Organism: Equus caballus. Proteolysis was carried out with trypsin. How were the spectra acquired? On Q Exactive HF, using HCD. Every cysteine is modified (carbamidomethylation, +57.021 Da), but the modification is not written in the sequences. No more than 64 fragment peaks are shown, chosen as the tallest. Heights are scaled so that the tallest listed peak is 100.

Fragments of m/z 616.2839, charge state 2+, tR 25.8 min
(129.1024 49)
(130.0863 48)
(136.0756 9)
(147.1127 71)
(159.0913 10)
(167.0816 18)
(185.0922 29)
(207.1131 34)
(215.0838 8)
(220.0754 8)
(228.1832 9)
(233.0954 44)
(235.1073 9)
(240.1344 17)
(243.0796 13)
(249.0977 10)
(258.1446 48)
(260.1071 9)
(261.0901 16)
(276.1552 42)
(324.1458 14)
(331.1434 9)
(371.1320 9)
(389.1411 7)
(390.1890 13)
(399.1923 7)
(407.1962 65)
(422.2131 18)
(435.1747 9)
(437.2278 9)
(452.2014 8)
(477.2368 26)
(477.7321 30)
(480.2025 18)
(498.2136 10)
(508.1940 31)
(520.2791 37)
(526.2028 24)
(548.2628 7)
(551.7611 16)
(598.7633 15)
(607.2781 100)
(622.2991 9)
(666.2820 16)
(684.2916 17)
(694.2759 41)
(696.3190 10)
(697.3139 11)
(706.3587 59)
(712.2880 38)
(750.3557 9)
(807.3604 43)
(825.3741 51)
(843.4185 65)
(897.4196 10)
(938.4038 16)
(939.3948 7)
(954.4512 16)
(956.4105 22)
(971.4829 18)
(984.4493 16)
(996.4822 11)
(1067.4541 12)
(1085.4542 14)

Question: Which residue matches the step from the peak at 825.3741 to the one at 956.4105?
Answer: It works out to 131.0364, which fits methionine (M) (residue mass 131.0405).

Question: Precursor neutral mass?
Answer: Mass (neutral) 1230.553 Da, computed as (m/z − 1.00728) × 2.

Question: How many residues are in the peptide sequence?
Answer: It has 9 residues.

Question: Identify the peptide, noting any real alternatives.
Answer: EMQHWIMEK (prob. 99%)

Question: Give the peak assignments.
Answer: [(147.1127, "y1"), (276.1552, "y2"), (407.1962, "y3"), (520.2791, "y4"), (706.3587, "y5"), (843.4185, "y6"), (422.2131, "y6 2+"), (971.4829, "y7"), (551.7611, "y8 2+"), (261.0901, "b2"), (526.2028, "b4"), (712.2880, "b5"), (825.3741, "b6"), (956.4105, "b7"), (1085.4542, "b8"), (129.1024, "y1-H2O"), (130.0863, "y1-NH3"), (258.1446, "y2-H2O"), (954.4512, "y7-NH3"), (477.2368, "y7-H2O 2+"), (477.7321, "y7-NH3 2+"), (243.0796, "b2-H2O"), (508.1940, "b4-H2O"), (694.2759, "b5-H2O"), (807.3604, "b6-H2O"), (938.4038, "b7-H2O"), (233.0954, "a2"), (498.2136, "a4"), (684.2916, "a5"), (607.2781, "prec-H2O 2+"), (260.1071, "internal-MQ"), (324.1458, "internal-HW"), (437.2278, "internal-HWI"), (452.2014, "internal-QHW"), (159.0913, "imm W")]